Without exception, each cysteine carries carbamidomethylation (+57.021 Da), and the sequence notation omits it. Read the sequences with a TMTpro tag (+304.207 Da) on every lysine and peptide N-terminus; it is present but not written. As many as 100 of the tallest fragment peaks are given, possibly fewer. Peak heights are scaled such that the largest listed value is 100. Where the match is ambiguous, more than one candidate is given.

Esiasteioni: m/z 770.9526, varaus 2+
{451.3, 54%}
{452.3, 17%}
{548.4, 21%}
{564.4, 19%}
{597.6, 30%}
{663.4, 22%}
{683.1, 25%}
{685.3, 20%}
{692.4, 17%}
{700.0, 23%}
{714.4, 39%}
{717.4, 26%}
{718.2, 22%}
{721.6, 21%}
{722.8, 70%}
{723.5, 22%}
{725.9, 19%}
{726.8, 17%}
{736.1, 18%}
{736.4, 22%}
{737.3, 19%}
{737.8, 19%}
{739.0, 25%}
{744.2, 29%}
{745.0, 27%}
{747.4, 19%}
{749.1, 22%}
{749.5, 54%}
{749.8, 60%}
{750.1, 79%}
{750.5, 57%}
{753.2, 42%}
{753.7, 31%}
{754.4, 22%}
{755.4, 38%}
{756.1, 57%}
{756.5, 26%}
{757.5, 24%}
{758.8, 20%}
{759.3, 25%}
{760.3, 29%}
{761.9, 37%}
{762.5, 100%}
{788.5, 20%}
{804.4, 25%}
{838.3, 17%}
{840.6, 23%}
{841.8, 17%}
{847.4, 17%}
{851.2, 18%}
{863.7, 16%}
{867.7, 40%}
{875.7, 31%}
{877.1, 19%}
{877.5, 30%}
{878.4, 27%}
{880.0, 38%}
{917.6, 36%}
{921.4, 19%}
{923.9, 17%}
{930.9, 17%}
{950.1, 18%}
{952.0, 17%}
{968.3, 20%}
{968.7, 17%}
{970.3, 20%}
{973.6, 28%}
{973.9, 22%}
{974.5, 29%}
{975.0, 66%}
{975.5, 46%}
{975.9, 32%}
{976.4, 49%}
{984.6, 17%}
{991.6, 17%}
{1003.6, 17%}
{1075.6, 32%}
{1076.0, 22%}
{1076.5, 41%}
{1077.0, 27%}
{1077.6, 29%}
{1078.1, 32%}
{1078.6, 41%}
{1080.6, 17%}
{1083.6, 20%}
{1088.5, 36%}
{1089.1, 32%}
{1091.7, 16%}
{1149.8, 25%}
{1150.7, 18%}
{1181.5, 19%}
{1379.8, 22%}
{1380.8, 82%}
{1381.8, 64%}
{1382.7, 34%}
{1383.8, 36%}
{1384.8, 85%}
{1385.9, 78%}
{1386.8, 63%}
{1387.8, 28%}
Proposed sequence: SSALVIQSYIR, 0.90
Molecular formula: C63[13C]7H118N16[15N]2O20 | Calculated mass: 1539.8945 Da | Bonds covered: 5 of 10 | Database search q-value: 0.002 | Observed mass: 1539.891 Da | Residues whose order the peaks leave open: S2-A3, V5-I6, S8-R11
Fragment ions:
m/z 451.3: y3 or a2
m/z 761.9: p-H2O++
m/z 875.7: b6
m/z 1149.8: y10
m/z 663.4: b4
m/z 1150.7: y10 13C
m/z 991.6: y8
m/z 1003.6: b7

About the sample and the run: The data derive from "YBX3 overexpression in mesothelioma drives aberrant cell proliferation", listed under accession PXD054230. The biological material was derived from Homo sapiens. The study examines changes in RNA-binding proteins in malignant pleural mesothelioma using orthogonal organic phase separation (OOPS). Interfaces (RNA-bound proteins) and inputs (total proteome) of three patient-derived mesothelioma cell lines and healthy primary control cells grown under standard conditions were TMT-multiplexed and analysed, with each deposited result covering all cell lines. Sample details: material: cultured cells; mixed conditions: mesothelioma patient-derived cell lines 7T, 8T, 13T and healthy primary control cells. The proteins were cleaved with trypsin. The measurements used Orbitrap Fusion Lumos as the mass spectrometer and CID for fragmentation. Expect fragment mass errors of up to 0.5 m/z.